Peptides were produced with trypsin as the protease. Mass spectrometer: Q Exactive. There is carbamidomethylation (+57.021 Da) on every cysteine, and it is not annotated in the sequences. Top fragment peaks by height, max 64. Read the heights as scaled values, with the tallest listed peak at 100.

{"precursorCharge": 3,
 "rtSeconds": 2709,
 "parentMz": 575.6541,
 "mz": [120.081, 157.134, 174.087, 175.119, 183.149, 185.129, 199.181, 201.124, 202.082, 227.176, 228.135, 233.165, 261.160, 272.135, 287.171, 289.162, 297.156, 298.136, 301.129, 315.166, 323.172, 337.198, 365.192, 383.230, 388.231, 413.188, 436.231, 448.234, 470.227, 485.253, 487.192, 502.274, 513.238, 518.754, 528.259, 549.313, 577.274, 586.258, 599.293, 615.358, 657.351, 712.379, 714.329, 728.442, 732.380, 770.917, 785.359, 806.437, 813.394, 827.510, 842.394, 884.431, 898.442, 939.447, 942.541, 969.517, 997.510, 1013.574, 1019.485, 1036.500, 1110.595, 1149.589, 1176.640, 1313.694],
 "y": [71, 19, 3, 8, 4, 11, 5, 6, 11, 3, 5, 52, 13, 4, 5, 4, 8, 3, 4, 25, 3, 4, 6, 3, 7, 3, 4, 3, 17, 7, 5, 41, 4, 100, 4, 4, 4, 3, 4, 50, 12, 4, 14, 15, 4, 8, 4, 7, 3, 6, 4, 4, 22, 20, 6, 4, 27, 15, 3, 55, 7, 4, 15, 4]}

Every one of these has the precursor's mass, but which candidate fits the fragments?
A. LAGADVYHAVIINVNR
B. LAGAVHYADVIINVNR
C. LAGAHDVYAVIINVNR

Candidate B.

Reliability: confident
Peak identities:
* 157.13 = a2
* 175.12 = y1
* 185.13 = b2
* 228.14 = GAV internal
* 272.14 = y2-NH3
* 289.16 = y2
* 365.19 = GAVH internal
* 388.23 = y3
* 487.19 = HYAD internal
* 502.27 = y4
* 549.31 = b6
* 615.36 = y5
* 657.35 = y11²⁺
* 712.38 = b7
* 728.44 = y6
* 770.92 = y14²⁺
* 806.44 = y15²⁺
* 827.51 = y7
* 898.44 = b9
* 942.54 = y8
* 969.52 = a10
* 997.51 = b10
* 1013.57 = y9
* 1110.60 = b11
* 1176.64 = y10
* 1313.69 = y11
Likely interfering peptide: FLNSLLPPQHECLR, charge 3, m/z 575.30; its peaks: b2 261.16, y3 448.23, y4 577.27, y5 714.33, y6 842.39, y7 939.45, y8 1036.50, y9 1149.59